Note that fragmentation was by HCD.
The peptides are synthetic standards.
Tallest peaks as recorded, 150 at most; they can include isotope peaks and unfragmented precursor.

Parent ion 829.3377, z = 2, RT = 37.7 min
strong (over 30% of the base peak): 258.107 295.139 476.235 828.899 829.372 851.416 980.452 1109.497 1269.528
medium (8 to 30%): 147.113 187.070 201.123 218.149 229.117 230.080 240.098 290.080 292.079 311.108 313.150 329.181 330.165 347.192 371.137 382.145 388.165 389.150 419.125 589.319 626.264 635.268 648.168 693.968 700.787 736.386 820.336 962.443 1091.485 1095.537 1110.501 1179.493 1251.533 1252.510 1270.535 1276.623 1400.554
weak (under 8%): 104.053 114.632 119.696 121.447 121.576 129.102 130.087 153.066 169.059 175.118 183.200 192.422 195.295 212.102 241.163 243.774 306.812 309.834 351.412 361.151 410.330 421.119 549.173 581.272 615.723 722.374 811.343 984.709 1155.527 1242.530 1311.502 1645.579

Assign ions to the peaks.
147.11 y1 +K | 218.15 y2 +A | 347.19 y3 +E | 476.24 y4 +E | 589.32 y5 +I | 736.39 y6 +F | 851.42 y7 +D | 980.45 y8 +E | 1109.50 y9 +E | 1269.53 y10 +C[+57.0215] | 635.27 y10^2 | 1400.55 y11 +M | 700.79 y11^2 | 187.07 b2 +EG | 258.11 b3 +A | 389.15 b4 +M | 549.17 b5 +C[+57.0215] | 129.10 y1-H2O | 130.09 y1-NH3 | 201.12 y2-NH3 | 329.18 y3-H2O | 330.17 y3-NH3 | 962.44 y8-H2O | 1091.49 y9-H2O | 1252.51 y10-NH3 | 626.26 y10-H2O^2 | 169.06 b2-H2O | 240.10 b3-H2O | 371.14 b4-H2O | 361.15 a4 | 820.34 p-H2O^2 | 290.08 int(C[+57.0215]E) | 292.08 int(MC[+57.0215]) | 419.13 int(C[+57.0215]EE) | 421.12 int(MC[+57.0215]E) | 104.05 immonium M | 1110.50 y9 M+1 | 1270.54 y10 M+1

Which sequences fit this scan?
EGAMC[+57.0215]EEDFIEEAK 0.99

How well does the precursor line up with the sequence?
The calculated m/z is 829.3396, so the error is -2.3 ppm.

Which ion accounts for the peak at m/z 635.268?
m/z: 635.268 | Ion: y10^2 | Description: the last 10 residues (CEEDFIEEAK), charge 2+

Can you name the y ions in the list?
y1, y2, y3, y4, y5, y6, y7, y8, y9, y10 and y11.

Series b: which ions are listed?
b2, b3, b4 and b5.